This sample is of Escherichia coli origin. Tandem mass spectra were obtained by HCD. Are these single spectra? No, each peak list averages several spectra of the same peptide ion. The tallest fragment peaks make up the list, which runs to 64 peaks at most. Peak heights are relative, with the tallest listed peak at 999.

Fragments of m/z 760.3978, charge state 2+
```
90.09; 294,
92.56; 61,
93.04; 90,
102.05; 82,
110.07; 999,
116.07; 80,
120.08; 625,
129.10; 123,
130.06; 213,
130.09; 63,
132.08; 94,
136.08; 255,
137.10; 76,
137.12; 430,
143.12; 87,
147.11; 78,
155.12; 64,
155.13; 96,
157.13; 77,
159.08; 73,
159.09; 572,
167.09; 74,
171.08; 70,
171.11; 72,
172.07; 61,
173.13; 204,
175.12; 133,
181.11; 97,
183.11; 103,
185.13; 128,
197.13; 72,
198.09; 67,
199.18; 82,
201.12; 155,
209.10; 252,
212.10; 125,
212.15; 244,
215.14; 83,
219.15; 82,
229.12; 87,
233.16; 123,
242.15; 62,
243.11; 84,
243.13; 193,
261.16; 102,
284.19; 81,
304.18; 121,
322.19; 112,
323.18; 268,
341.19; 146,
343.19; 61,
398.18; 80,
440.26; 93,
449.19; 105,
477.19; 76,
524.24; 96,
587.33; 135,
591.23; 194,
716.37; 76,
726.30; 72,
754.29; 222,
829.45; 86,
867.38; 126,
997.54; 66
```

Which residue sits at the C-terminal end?
K, that is, lysine.

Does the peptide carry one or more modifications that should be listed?
Yes, as follows: a heavy SILAC label on K15.

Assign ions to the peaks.
y1 +K[Label:13C(6)15N(2)] at 155.13, y2 +G at 212.15, y3 +E at 341.19, y4 +V at 440.26, y5 +F at 587.33, y6 +E at 716.37, y7 +L at 829.45, b2 +IS at 201.12, y1-H2O at 137.12, y3-H2O at 323.18, b2-H2O at 183.11, a2 at 173.13, GGG internal at 172.07, GGGA internal at 243.11, imm E at 102.05, imm F at 120.08

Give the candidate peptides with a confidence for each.
ISTGGGAFLEFVEGK[Label:13C(6)15N(2)]
Posterior probability: 99%

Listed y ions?
y1, y2, y3, y4, y5, y6 and y7.

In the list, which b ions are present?
b2.

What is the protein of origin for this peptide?
Phosphoglycerate kinase (pgk, P0A799), residues 359 to 373.

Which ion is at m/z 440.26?
The m/z 440.26 peak is y4, meaning the last 4 residues (VEGK), charge 1+.